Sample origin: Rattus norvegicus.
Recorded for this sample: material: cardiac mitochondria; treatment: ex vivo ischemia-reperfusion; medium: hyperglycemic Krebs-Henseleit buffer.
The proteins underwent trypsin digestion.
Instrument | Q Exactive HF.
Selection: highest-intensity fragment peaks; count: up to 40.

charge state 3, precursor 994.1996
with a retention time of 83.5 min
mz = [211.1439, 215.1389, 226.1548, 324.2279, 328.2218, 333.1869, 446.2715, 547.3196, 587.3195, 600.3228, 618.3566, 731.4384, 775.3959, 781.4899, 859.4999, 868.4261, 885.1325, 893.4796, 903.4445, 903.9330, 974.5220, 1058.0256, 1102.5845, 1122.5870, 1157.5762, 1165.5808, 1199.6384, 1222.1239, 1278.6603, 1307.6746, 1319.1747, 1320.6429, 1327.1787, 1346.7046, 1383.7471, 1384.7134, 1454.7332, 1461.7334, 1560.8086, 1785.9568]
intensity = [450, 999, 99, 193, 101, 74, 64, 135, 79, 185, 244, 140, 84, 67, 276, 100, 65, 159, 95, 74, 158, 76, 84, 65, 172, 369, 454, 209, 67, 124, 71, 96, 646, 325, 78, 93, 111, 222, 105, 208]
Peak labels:
333.1869	y3 +TGR
446.2715	y4 +L
547.3196	y5 +T
618.3566	y6 +A
731.4384	y7 +L
859.4999	y8 +Q
974.5220	y9 +D
1102.5845	y10 +Q
1199.6384	y11 +P
600.3228	y11^2
1346.7046	y12 +F
1461.7334	y13 +D
1560.8086	y14 +V
1785.9568	y16 +PK
893.4796	y16^2
1058.0256	y18^2 +C(nem)T
1165.5808	y20^2 +SQ
1222.1239	y21^2 +I
1278.6603	y22^2 +L
1327.1787	y23^2 +P
885.1325	y23^3
215.1389	b2 +TI
328.2218	b3 +I
211.1439	int(IP)
226.1548	int(PK)
324.2279	int(IIP)
587.3195	int(PKVDF)
Candidate: TIIPLISQC(nem)TPKVDFPQDQLATLTGR (0.99)
PTMs: N-ethylmaleimide on C9; Chemical formula: C133H218N34O41S; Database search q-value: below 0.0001; Precursor neutral mass: 2979.577 Da